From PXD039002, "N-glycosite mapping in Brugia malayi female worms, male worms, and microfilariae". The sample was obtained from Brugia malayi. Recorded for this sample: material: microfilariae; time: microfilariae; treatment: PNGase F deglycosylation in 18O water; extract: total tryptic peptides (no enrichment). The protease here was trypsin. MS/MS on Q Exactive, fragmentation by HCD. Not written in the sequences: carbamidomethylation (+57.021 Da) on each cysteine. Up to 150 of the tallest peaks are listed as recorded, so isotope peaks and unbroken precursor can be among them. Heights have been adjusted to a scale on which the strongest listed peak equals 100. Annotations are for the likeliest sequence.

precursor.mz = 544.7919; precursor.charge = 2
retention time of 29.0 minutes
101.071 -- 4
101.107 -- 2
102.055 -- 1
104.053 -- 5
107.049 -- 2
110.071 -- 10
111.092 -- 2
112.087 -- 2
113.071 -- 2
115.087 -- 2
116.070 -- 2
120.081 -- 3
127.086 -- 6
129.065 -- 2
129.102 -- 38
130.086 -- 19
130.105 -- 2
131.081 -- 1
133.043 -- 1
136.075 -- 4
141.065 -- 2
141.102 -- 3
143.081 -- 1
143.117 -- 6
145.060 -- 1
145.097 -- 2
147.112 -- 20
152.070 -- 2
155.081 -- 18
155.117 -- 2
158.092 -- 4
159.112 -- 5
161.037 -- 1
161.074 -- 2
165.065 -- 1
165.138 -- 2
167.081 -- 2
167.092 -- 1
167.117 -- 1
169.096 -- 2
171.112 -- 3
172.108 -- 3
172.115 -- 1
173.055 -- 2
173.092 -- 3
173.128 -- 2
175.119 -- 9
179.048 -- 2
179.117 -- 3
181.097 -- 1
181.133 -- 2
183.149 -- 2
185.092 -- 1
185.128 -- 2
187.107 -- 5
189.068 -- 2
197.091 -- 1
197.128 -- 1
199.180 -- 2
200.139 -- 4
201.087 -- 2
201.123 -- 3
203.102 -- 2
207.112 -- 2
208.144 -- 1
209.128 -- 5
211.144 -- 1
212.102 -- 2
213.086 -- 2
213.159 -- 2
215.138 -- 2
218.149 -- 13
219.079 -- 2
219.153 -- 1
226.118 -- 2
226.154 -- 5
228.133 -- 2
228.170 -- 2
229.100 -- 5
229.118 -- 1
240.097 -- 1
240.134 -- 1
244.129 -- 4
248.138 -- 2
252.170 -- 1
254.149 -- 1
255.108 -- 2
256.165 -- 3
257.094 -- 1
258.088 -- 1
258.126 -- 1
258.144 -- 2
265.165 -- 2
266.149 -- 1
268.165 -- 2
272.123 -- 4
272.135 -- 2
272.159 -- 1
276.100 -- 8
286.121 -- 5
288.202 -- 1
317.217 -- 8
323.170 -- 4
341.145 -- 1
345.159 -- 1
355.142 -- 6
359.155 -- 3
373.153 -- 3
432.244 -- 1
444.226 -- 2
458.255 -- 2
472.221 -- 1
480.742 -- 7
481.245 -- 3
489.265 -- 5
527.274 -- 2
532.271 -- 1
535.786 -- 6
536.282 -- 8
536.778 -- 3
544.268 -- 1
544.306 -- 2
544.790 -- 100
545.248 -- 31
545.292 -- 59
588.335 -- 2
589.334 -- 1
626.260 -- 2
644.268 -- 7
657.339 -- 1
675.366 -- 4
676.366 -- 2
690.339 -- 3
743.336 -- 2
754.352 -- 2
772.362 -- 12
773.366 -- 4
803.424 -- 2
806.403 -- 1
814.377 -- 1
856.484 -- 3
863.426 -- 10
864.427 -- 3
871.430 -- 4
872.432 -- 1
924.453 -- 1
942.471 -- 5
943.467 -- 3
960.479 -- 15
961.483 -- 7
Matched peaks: 147.112 is y1 +K, 218.149 is y2 +A, 317.217 is y3 +V, 432.244 is y4 +D, 489.265 is y5 +G, 588.335 is y6 +V, 675.366 is y7 +S, 806.403 is y8 +M, 863.426 is y9 +G, 960.479 is y10 +P, 480.742 is y10++, 226.154 is b2 +KP, 657.339 is b7, 772.362 is b8 +D, 871.430 is b9 +V, 942.471 is b10 +A, 129.102 is y1-H2O, 130.086 is y1-NH3, 200.139 is y2-H2O, 201.123 is y2-NH3, 208.144 is b2-H2O, 209.128 is b2-NH3, 265.165 is b3-H2O, 266.149 is b3-NH3, 754.352 is b8-H2O, 924.453 is b10-H2O, 101.107 is a1, 535.786 is prec-H2O++, 536.282 is prec-NH3++, 544.790 is prec++, 226.118 is SVG-H2O internal, 244.129 is SVG internal, 258.088 is GMS-H2O internal, 272.123 is VGD internal, 276.100 is GMS internal, 286.121 is PGM internal, 359.155 is SVGD internal, 373.153 is PGMS internal, 472.221 is PGMSV internal, 104.053 is immonium M, 130.105 is y1-H2O isotope, 219.153 is y2 isotope, 481.245 is y10++ isotope, 545.292 is prec++ isotope, 589.334 is y6 isotope, 676.366 is y7 isotope, 773.366 is b8 isotope, 864.427 is y9 isotope, 872.432 is b9 isotope, 943.467 is b10 isotope, 961.483 is y10 isotope
Peptide matches:
1. KPGMSVGDVAK	99%
PTMs: none
Molecular formula: C46H81N13O15S
Bond coverage: 10 of 10
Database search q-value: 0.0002
Source protein: BMA-HMG-1.1 (bma-hmg-1.1, A0A0K0JWH8)
Protein positions: 43-53
Species: Brugia malayi
Observed mass: 1087.569 Da
Stretches of unproven order: none